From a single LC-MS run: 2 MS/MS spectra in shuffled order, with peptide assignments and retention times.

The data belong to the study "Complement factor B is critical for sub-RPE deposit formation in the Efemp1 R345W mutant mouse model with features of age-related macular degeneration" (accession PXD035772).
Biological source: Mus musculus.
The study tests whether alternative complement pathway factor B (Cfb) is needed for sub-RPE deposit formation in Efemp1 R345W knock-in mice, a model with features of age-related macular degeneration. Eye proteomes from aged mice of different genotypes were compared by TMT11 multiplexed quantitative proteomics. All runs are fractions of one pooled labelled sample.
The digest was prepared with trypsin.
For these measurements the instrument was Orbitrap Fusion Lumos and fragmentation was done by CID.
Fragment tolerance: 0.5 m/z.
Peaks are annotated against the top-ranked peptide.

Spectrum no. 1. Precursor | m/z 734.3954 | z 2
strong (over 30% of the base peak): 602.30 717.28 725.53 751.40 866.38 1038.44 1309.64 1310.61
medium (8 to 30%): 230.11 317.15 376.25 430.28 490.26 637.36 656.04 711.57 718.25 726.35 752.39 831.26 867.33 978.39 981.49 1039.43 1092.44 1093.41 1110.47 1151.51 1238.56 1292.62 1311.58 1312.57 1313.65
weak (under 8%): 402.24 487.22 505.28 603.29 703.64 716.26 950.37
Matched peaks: y1 +K[TMT6plex] (376.25), y2 +N (490.26), y3 +F (637.36), y4 +N (751.40), y5 +D (866.38), y6 +D (981.49), y7 +G (1038.44), y8 +I (1151.51), b1 +[TMT6plex]-S (317.15), b2 +I (430.28), b3 +G (487.22), b4 +D (602.30), b5 +D (717.28), b6 +N (831.26), b7 +F (978.39), b8 +N (1092.44), a2 (402.24), a7 (950.37), precursor-18^2+ (725.53), b4 iso1 (603.29), b5 iso1 (718.25), y4 iso1 (752.39), y5 iso1 (867.33), y7 iso1 (1039.43), b8 iso1 (1093.41)
Call: [TMT6plex]-SIGDDNFNK[TMT6plex] [99%]
Eluted at 85.3 min

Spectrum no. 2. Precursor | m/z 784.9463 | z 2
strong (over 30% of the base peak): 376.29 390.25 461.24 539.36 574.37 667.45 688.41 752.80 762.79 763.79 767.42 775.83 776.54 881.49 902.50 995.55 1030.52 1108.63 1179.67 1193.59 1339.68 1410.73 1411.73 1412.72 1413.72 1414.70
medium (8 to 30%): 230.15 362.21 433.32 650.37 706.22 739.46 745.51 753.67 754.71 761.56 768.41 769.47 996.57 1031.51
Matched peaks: y1 +K[TMT6plex] (376.29), y2 +Y (539.36), y3 +Q (667.45), y5 +TL (881.49), y6 +N (995.55), y7 +L (1108.63), y8 +A (1179.67), b1 +[TMT6plex]-C[Carbamidomethyl] (390.25), b2 +A (461.24), b3 +L (574.37), b4 +N (688.41), b6 +TL (902.50), b7 +Q (1030.52), b8 +Y (1193.59), y3-17 (650.37), a1 (362.21), a2 (433.32), precursor-18^2+ (775.83), y6 iso1 (996.57), b7 iso1 (1031.51)
Call: [TMT6plex]-C[Carbamidomethyl]ALNTLQYK[TMT6plex] [99%]
Eluted at 110.0 min